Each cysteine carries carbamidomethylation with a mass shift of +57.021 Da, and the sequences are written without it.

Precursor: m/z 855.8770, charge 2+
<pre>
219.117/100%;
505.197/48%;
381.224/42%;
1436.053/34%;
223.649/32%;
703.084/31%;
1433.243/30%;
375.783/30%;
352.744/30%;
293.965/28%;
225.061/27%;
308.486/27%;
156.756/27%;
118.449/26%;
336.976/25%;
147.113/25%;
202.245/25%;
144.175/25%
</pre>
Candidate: M(+15.99)VEEYTGM(+15.99)QTQPHK, 60%; else anything else, 40%
Observed mass: 1709.739 Da
Peak identities:
y1	147.113
a2	219.117
y3	381.224
b4	505.197

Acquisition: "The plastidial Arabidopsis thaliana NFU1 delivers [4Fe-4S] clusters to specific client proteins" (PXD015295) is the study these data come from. The biological source of the sample is Arabidopsis thaliana. Experimental condition: material: seedlings; time: 14 days; extract: anti-GFP co-immunoprecipitate. Proteins were digested with trypsin. The mass spectrometer was Q Exactive. Processing: isotope clusters collapsed and converted to charge 1; other peaks left as measured.